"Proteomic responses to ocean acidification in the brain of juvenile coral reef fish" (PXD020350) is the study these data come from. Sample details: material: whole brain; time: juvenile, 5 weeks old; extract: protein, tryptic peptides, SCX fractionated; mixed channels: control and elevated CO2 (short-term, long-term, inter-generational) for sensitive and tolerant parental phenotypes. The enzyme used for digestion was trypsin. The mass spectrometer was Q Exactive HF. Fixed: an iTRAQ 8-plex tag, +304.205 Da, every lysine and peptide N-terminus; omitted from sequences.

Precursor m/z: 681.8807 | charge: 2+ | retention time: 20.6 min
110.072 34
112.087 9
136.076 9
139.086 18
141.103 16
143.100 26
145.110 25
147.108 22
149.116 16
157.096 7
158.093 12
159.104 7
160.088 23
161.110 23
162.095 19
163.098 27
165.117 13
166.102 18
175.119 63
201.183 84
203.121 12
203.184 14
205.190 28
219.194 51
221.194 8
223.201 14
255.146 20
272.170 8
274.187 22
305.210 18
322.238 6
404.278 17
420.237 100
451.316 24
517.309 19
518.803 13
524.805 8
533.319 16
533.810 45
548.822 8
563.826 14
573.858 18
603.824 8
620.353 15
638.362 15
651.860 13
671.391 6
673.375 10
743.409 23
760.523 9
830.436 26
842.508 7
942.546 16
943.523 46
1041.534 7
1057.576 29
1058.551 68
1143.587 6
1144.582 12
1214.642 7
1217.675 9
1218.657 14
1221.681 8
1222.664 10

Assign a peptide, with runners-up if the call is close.
DISPESLAAR, 0.99

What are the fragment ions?
175.119 is y1, 517.309 is y5, 743.409 is y7, 830.436 is y8, 943.523 is y9, 420.237 is b1, 533.319 is b2, 620.353 is b3, 158.093 is y1-NH3, 673.375 is precursor-NH3++, 112.087 is Imm-R-NH3, 305.210 is tag ion

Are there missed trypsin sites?
No missed sites.

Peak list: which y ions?
y1, y5, y7, y8 and y9.